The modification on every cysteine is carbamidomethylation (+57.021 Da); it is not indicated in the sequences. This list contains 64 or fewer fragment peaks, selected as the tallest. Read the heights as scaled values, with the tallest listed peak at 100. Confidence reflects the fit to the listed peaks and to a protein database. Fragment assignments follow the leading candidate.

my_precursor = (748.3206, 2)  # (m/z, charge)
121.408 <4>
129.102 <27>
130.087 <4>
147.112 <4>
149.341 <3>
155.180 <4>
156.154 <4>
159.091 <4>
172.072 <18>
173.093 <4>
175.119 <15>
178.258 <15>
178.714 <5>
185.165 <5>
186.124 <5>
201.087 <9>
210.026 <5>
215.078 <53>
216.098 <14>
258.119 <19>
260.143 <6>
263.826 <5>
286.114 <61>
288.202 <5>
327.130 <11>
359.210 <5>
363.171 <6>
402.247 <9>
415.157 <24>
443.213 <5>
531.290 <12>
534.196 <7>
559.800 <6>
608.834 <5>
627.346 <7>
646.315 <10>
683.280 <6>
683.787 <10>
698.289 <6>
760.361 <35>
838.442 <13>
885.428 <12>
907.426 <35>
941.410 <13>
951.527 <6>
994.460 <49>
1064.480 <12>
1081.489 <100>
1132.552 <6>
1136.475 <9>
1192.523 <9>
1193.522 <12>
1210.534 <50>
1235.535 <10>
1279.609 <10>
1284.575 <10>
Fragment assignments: 175.119 -> y1, 288.202 -> y2, 402.247 -> y3, 531.290 -> y4, 646.315 -> y5, 760.361 -> y6, 907.426 -> y7, 994.460 -> y8, 1081.489 -> y9, 1210.534 -> y10, 215.078 -> b2, 286.114 -> b3, 415.157 -> b4, 1192.523 -> y10-H2O, 258.119 -> a3, 173.093 -> internal AE-CO, 201.087 -> internal AE, 1193.522 -> y10-H2O isotope
Likeliest peptide: [Carbamyl]-GNAESSFNDENLR (very likely, 90%)
Mods: carbamylation on the N-terminus
Elemental formula: C59H90N20O26
Theoretical neutral mass: 1494.6335 Da
Precursor error: -4.6 ppm
Intensity explained: 62%
Cleavages seen: 11 of 12
Protein: Cytochrome P450 2D10 (Cyp2d10, P24456)
Protein's organism: Mus musculus
Residues the ladder does not order: G1-N2

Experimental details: organism=Mus musculus. Sample details: material: liver; time: adult; extract: 80S ribosome (monosome) proteins. Protease used: trypsin. The fragmentation method was HCD, and the measurements were made on Orbitrap Fusion Lumos.